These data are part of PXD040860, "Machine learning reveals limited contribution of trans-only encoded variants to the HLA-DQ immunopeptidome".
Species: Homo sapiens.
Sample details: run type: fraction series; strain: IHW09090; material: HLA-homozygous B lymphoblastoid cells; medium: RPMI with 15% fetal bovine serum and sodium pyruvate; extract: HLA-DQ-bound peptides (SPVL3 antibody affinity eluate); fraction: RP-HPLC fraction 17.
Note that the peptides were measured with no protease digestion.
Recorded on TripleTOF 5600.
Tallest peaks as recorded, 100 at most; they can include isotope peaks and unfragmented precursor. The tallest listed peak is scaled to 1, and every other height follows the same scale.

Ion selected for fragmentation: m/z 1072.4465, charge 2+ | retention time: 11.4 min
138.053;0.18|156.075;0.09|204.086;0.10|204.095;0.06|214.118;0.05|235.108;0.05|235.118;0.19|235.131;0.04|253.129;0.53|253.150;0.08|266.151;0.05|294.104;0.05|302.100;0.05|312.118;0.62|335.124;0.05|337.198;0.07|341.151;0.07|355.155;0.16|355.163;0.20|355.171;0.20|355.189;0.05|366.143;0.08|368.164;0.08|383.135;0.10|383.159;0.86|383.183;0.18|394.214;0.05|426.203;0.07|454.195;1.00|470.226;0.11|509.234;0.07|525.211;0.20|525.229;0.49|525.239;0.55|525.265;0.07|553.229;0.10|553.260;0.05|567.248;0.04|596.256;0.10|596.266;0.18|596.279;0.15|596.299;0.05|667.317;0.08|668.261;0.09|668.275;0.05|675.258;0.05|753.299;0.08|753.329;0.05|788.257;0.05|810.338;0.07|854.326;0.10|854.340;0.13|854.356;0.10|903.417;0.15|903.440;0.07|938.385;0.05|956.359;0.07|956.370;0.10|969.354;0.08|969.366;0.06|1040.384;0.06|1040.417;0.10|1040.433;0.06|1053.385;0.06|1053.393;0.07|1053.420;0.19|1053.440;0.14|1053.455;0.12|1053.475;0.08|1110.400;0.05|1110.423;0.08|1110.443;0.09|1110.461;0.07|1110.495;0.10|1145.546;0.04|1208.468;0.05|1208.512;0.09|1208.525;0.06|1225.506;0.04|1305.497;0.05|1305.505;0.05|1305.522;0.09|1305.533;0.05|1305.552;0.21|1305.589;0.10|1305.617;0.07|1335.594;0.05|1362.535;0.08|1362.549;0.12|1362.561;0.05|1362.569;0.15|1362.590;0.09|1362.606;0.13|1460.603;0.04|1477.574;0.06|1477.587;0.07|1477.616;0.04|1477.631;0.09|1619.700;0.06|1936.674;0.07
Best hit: (pyro)-QEAAAAAADGPPAADGEDGQDPH, probability 99%
Share of listed intensity explained: 43%; Cleavages seen: 16 of 22; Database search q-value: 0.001; Protein match: Thioredoxin domain-containing protein 5 (TXNDC5, Q8NBS9); Location: 39-61; Observed mass: 2142.878 Da
Peak assignments: 156.075 = y1; 214.118 = internal-AAA; 235.118 = y2-H2O; 253.129 = y2; 266.151 = internal-PPA; 294.104 = b3-H2O; 302.100 = internal-DGE; 312.118 = b3; 355.163 = a4; 383.159 = b4; 454.195 = b5; 509.234 = internal-PPAADG; 525.229 = b6; 553.229 = y5; 596.266 = b7; 667.317 = b8; 668.261 = y6; 810.338 = y17^2+; 854.326 = y8; 969.354 = y9; 1040.384 = y10; 1208.468 = y12; 1305.533 = y13; 1362.561 = y14; 1477.587 = y15